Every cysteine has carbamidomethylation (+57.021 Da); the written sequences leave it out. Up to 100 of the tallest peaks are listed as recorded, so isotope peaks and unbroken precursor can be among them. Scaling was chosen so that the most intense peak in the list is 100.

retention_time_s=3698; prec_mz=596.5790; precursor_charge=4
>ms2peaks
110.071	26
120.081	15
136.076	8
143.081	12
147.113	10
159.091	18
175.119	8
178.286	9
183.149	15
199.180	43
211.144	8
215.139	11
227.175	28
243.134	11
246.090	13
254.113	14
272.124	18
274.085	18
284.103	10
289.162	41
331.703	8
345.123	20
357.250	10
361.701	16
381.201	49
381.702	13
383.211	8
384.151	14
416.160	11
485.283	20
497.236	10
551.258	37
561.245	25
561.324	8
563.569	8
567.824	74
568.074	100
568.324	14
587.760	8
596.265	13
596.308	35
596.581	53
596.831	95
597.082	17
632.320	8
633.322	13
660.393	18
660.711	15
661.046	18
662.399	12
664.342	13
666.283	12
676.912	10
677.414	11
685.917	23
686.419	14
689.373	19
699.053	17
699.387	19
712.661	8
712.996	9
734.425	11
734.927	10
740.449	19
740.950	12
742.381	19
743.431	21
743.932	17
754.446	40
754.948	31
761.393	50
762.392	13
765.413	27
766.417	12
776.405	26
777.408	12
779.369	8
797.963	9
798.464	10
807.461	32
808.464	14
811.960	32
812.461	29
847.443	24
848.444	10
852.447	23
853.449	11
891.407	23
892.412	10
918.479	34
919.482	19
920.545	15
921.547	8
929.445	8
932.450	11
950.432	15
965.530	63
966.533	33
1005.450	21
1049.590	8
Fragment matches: y1 +R = 175.119 | y2 +N = 289.162 | y4 +FD = 551.258 | y5 +I = 664.342 | y6 +P = 761.393 | y6^2 = 381.201 | y20^4 = 567.824 | b14^2 = 743.431 | b15^2 +H = 811.960 | b18^3 +PIF = 660.711 | b19^3 +D = 699.053 | b14-H2O^2 = 734.425 | a3 = 272.124 | precursor^4 = 596.581 | Imm-H = 110.071 | Imm-F = 120.081 | y6^2 13C = 381.702 | y20^4 13C = 568.074 | y20^4 13C2 = 568.324 | precursor^4 13C = 596.831 | precursor^4 13C2 = 597.082 | b18^3 13C = 661.046 | b19^3 13C = 699.387 | b14-H2O^2 13C = 734.927 | b14^2 13C = 743.932 | y6 13C = 762.392 | b15^2 13C = 812.461
Peptide: DPSGRPLRLPPVLSHPIFDNR 0.90
Calculated mass: 2382.2920 Da; Matched intensity: 41%; Cleavages seen: 8 of 20; Protein: Transcription factor p65 (RELA, Q04206); Taxon: Homo sapiens; Precursor neutral mass: 2382.287 Da; Order not shown by the fragments: P2-S14

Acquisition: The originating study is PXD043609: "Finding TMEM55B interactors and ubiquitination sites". The specimen is from Homo sapiens. Sample conditions: strain: U2OS; material: cells; genotype: overexpression of TMEM55B-GFP; extract: GFP immunoprecipitation, gel bands. Digestion protease: trypsin. The mass spectrometer used was Orbitrap Fusion Lumos, with HCD as the fragmentation method.